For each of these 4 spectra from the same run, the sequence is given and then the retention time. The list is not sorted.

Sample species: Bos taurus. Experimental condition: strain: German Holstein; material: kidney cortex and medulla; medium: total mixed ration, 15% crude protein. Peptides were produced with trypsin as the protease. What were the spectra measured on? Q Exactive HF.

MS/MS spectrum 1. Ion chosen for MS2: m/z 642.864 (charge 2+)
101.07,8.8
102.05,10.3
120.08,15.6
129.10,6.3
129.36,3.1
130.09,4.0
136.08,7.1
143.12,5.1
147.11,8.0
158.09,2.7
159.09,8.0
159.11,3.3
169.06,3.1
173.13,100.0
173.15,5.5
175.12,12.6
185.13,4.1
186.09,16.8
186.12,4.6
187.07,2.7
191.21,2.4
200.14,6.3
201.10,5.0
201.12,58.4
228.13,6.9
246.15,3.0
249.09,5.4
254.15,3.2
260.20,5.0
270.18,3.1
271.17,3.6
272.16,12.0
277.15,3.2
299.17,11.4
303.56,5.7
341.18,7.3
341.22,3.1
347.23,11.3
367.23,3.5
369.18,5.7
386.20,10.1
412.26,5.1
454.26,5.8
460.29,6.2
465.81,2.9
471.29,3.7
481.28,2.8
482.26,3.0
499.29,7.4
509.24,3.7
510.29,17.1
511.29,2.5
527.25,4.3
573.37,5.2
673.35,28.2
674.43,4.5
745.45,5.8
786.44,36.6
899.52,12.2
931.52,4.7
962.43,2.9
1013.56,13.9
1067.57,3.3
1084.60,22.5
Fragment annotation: 147.11 = y1 +K, 260.20 = y2 +L, 347.23 = y3 +S, 510.29 = y4 +Y, 673.35 = y5 +Y, 786.44 = y6 +I, 899.52 = y7 +I, 1013.56 = y8 +N, 1084.60 = y9 +A, 201.12 = b2 +SL, 272.16 = b3 +A, 386.20 = b4 +N, 499.29 = b5 +I, 129.10 = y1-18, 130.09 = y1-17, 1067.57 = y9-17, 254.15 = b3-18, 369.18 = b4-17, 481.28 = b5-18, 482.26 = b5-17, 173.13 = a2, 471.29 = a5, 158.09 = internal AN-28, 185.13 = internal LA, 186.09 = internal AN, 200.14 = internal NI-28, 228.13 = internal NI, 277.15 = internal IY, 299.17 = internal LAN, 412.26 = internal LANI, 527.25 = internal IYYS, 136.08 = imm. Y
Shortlist:
#1 SLANIIYYSLK (confidence 99%)
RT (min): 81.5

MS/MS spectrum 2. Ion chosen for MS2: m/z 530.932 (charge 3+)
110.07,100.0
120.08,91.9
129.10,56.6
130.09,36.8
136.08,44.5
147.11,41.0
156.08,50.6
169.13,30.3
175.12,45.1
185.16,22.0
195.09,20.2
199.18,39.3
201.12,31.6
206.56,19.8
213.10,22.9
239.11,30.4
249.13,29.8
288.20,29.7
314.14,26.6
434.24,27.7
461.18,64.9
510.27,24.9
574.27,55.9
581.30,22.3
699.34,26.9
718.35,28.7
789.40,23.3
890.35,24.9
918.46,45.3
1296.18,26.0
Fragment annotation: 156.08 = y1 +H, 213.10 = y2 +G, 314.14 = y3 +T, 461.18 = y4 +M(+15.99), 574.27 = y5 +I, 789.40 = b7, 918.46 = b8 +E, 718.35 = b13^2, 195.09 = y2-18, 510.27 = y5-64, 110.07 = imm. H, 120.08 = imm. F
Shortlist:
#1 KFLLDGDEVIM(+15.99)TGH (confidence 99%)
RT (min): 61.9

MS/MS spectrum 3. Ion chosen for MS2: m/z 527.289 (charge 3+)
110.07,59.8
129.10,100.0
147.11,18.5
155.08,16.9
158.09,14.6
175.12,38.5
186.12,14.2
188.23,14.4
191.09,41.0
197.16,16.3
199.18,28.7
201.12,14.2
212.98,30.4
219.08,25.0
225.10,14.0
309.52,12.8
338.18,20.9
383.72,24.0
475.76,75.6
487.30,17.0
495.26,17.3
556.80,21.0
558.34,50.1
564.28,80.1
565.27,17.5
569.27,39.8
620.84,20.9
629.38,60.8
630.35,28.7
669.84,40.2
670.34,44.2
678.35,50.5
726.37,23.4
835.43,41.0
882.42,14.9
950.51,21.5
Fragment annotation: 175.12 = y1 +R, 487.30 = y4 +VVN, 558.34 = y5 +A, 629.38 = y6 +A, 383.72 = y7^2 +H, 950.51 = y9 +PS, 475.76 = y9^2, 669.84 = y13^2, 726.37 = y14^2 +L, 630.35 = b6, 158.09 = y1-17, 110.07 = imm. H, 670.34 = y13^2 isotope
Shortlist:
#1 KLSSVDPSHAAVVNR (confidence 99%)
RT (min): 32.3

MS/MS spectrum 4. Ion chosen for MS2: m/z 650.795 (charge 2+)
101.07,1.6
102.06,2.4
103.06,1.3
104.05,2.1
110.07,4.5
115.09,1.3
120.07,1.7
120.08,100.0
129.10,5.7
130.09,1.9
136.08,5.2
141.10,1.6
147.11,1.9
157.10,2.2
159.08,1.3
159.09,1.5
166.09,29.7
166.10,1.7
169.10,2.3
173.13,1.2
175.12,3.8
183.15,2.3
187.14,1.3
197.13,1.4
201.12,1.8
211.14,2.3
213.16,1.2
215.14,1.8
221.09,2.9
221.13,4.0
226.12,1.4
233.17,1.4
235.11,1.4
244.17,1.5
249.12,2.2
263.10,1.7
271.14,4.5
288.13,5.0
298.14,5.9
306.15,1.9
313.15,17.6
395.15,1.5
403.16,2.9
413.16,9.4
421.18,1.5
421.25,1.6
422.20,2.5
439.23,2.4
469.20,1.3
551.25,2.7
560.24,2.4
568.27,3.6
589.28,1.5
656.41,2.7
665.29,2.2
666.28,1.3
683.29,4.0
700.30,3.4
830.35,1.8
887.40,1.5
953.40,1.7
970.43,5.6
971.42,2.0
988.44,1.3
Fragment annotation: 166.09 = y1 +F, 313.15 = y2 +F, 157.10 = b2 +VG, 271.14 = b3 +N, 439.23 = b5 +PA, 568.27 = b6 +E, 683.29 = b7 +D, 830.35 = b8 +F, 887.40 = b9 +G, 988.44 = b10 +T, 422.20 = b5-17, 551.25 = b6-17, 665.29 = b7-18, 666.28 = b7-17, 970.43 = b10-18, 971.42 = b10-17, 129.10 = a2, 141.10 = internal PA-28, 159.08 = internal GT, 169.10 = internal PA, 221.13 = internal TF-28, 235.11 = internal DF-28, 249.12 = internal TF, 263.10 = internal DF, 288.13 = internal FGT-18, 298.14 = internal PAE, 306.15 = internal FGT, 413.16 = internal PAED, 560.24 = internal PAEDF, 102.06 = imm. E, 120.08 = imm. F
Shortlist:
#1 VGNPAEDFGTFF (confidence 99%)
RT (min): 82.4